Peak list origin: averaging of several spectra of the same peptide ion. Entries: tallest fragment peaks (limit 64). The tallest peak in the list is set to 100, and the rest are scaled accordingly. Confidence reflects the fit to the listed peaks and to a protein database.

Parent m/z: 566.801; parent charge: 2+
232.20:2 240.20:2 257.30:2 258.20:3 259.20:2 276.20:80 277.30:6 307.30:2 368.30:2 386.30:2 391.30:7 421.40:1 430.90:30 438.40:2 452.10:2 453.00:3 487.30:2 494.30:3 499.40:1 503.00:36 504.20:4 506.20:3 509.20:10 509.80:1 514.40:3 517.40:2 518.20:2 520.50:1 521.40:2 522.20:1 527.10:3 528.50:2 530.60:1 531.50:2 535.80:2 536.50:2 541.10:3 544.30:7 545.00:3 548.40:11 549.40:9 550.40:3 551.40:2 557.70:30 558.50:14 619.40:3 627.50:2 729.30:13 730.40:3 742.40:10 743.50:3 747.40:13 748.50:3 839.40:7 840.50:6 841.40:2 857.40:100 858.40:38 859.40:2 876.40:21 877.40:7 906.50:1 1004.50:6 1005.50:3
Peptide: KKEGALDDTR [0.99]
Chemical formula: C46H81N15O18
Theoretical neutral mass: 1131.5884 Da
Explained intensity: 71%
Protein: Clusterin (Clu, P05371)
Peak annotations: 240.20 [b(2)-NH3], 257.30 [b(2)], 258.20 [y(2)-H2O], 276.20 [y(2)], 368.30 [b(3)-H2O], 391.30 [y(3)], 503.00 [y(9)^2+], 506.20 [y(4)], 514.40 [b(5)], 557.70 [precursor-H2O^2+], 619.40 [y(5)], 627.50 [b(6)], 729.30 [y(7)-H2O], 742.40 [b(7)], 743.50 [b(7) iso1], 747.40 [y(7)], 748.50 [y(7) iso1], 839.40 [b(8)-H2O], 857.40 [b(8)], 858.40 [b(8) iso1], 876.40 [y(8)], 877.40 [y(8) iso1], 1004.50 [y(9)], 1005.50 [y(9) iso1]

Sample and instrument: Sample from Rattus norvegicus. Precursor fragmentation: CID. Fragment tolerance: 0.5 m/z.